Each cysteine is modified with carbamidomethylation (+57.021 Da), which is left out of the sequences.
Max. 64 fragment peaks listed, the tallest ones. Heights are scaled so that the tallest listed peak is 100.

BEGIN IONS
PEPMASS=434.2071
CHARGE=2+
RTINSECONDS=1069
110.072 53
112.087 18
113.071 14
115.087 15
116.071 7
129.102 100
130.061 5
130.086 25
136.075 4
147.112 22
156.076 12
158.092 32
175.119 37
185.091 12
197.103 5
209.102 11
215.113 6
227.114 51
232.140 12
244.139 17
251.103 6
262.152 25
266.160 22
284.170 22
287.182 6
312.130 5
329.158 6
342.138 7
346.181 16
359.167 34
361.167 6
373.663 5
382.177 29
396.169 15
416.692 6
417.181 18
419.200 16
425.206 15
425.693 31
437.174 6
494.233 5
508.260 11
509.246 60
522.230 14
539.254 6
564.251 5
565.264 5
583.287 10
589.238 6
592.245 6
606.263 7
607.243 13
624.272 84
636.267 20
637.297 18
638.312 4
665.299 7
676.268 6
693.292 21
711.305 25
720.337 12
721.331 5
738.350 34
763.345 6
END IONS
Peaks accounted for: [(175.119, "y1"), (232.140, "y2"), (346.181, "y3"), (509.246, "y4"), (624.272, "y5"), (244.139, "b2"), (359.167, "b3"), (522.230, "b4"), (636.267, "b5"), (693.292, "b6"), (158.092, "y1-NH3"), (215.113, "y2-NH3"), (329.158, "y3-NH3"), (606.263, "y5-H2O"), (607.243, "y5-NH3"), (763.345, "y6-NH3"), (382.177, "y6-NH3++"), (227.114, "b2-NH3"), (342.138, "b3-NH3"), (676.268, "b6-NH3"), (494.233, "a4"), (665.299, "a6"), (425.206, "prec-H2O++"), (425.693, "prec-NH3++"), (112.087, "imm R-NH3"), (136.075, "imm Y")]
Possible peptides:
1) SRDYNGR, confident
Molecular formula: C34H54N14O13; Backbone bonds with an ion: 5 of 6; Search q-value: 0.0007; Source protein: RNA-binding protein 3 (RBM3, P98179)

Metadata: Sample: Homo sapiens. Recorded for this sample: run type: fraction series; material: kidney cortex biopsy, pooled; fraction: gel slice 22. Proteolytic enzyme: trypsin. The instrument was Q Exactive HF.